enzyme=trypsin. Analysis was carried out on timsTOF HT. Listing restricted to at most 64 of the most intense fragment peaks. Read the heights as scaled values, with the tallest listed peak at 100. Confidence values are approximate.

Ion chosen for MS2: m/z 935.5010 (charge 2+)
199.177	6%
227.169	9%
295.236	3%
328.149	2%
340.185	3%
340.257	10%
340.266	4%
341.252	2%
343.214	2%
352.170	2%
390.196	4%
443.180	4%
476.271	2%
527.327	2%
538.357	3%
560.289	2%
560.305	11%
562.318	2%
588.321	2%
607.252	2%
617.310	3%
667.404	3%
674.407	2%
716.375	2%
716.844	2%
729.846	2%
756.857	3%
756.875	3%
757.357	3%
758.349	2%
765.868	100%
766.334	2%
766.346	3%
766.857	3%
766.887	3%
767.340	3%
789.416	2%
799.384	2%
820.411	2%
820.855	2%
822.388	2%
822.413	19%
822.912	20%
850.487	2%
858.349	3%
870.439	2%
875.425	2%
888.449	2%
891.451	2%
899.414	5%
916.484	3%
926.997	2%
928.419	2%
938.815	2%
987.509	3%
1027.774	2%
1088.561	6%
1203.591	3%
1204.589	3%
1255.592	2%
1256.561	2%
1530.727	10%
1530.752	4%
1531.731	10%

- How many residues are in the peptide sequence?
  The peptide has 18 residues.

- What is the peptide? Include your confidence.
  1. LIIPTEDTAQDIGLDAGK (99%)

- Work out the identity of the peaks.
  {"390.196": "y4", "560.305": "y6", "916.484": "y9", "987.509": "y10", "1088.561": "y11", "1203.591": "y12", "1530.727": "y15", "765.868": "y15 2+", "822.413": "y16 2+", "340.257": "b3", "538.357": "b5", "667.404": "b6", "756.857": "y15-H2O 2+", "757.357": "y15-NH3 2+", "870.439": "y17-NH3 2+", "199.177": "a2", "926.997": "parent-NH3 2+", "328.149": "int PTE", "443.180": "int PTED", "822.912": "y16 2+ M+1", "1204.589": "y12 M+1", "1531.731": "y15 M+1"}

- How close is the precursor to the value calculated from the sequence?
  We calculate m/z 935.4938, so the error is +7.7 ppm.

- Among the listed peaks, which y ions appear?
  y4, y6, y9, y10, y11, y12, y15 and y16.

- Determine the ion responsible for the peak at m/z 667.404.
  You are looking at b6 at m/z 667.404, which corresponds to the first 6 residues (LIIPTE), charge 1+.